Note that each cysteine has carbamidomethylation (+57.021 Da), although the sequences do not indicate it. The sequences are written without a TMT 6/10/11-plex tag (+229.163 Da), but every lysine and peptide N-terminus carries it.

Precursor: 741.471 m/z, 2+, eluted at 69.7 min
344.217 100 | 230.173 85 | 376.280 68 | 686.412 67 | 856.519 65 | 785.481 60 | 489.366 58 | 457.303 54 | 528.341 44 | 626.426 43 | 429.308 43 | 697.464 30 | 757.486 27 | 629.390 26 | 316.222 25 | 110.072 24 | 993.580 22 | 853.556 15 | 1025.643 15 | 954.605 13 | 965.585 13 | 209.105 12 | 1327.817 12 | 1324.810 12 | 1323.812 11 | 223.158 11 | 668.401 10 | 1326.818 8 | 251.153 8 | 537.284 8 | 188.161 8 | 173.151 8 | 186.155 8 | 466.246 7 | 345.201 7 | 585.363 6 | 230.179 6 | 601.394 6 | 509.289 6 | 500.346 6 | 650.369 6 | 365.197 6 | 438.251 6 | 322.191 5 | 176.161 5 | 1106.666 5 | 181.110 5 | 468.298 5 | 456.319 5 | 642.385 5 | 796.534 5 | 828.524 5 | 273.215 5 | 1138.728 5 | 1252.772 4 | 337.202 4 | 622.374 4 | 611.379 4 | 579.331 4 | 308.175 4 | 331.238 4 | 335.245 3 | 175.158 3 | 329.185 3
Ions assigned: 376.280 (y1), 489.366 (y2), 626.426 (y3), 697.464 (y4), 796.534 (y5), 853.556 (y6), 954.605 (y7), 1025.643 (y8), 1138.728 (y9), 344.217 (b1), 457.303 (b2), 528.341 (b3), 629.390 (b4), 686.412 (b5), 785.481 (b6), 856.519 (b7), 993.580 (b8), 1106.666 (b9), 611.379 (b4-H2O), 668.401 (b5-H2O), 316.222 (a1), 429.308 (a2), 500.346 (a3), 601.394 (a4), 757.486 (a6), 828.524 (a7), 965.585 (a8), 181.110 (int AH-CO), 209.105 (int AH), 223.158 (int HI-CO), 251.153 (int HI), 308.175 (int VAH), 322.191 (int AHI), 329.185 (int ATGV), 365.197 (int GVAH), 110.072 (immonium H), 230.173 (whole tag)
Candidates: {"NIATGVAHIK": "99%"}
Modified residues: only the fixed ones
Molecular formula: C61[13C]8H118N16[15N]2O17
Monoisotopic mass: 1480.9131 Da
Intensity explained: 85%
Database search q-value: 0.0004
Protein match: Small ribosomal subunit protein uS11 (rpsK, B8G1Z2)

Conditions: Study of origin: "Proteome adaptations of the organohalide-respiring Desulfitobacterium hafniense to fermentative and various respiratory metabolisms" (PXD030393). Sample source (organism): Desulfitobacterium hafniense DCB-2. Sample conditions: strain: DCB-2; material: cells; extract: OFF-Gel peptide fraction; fraction: 12. Proteins were cut into peptides with trypsin. Which instrument and fragmentation? Orbitrap Fusion Lumos and HCD.